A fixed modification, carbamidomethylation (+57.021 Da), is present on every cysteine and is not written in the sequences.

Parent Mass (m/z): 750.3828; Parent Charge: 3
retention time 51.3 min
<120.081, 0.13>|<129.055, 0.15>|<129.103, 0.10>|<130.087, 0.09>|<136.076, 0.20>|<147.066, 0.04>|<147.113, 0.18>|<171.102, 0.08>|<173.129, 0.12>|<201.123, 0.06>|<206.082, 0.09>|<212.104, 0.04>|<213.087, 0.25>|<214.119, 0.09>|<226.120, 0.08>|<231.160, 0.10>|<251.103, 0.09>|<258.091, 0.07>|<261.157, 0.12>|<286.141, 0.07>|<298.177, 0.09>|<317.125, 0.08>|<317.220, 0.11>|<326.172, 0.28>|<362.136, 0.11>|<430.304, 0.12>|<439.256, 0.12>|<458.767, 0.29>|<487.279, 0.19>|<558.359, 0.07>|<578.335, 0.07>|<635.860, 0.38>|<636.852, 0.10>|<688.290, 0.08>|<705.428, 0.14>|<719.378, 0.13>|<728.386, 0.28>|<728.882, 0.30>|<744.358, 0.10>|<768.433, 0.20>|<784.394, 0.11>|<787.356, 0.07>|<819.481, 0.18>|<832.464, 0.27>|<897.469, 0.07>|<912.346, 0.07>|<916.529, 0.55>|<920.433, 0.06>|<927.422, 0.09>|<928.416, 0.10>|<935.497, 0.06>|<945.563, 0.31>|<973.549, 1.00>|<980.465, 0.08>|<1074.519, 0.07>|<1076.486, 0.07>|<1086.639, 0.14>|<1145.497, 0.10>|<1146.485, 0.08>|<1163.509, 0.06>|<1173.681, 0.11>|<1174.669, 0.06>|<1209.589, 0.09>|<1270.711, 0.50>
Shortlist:
1. NW[Oxidation]IEEVTGMSIGPNFQLGLK - 95%
2. NWIEEVTGM[Oxidation]SIGPNFQLGLK - 5%
Formula: C101H157N25O31S; Intensity explained: 45%; Source protein: Calponin-3 (CNN3, Q15417)
Fragment matches, taking the likeliest candidate: 973.549: y9, 916.529: y8, 458.767: y8++, 487.279: y9++, 819.481: y7, 147.113: y1, 1086.639: y10, 705.428: y6, 120.081: imm F, 430.304: y4, 173.129: internal VT-CO, 317.220: y3, 1173.681: y11, 1145.497: b10-H2O, 129.103: y1-H2O, 928.416: b8-NH3, 130.087: y1-NH3, 927.422: b8-H2O, 317.125: b2, 688.290: b5, 1146.485: b10-NH3, 1076.486: b9, 787.356: b6, 558.359: y5, 578.335: y11-H2O++, 1163.509: b10, 201.123: internal VT, 212.104: internal PN

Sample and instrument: Sample origin: Homo sapiens. Digestion of the proteins employed trypsin. The data were collected using HCD fragmentation.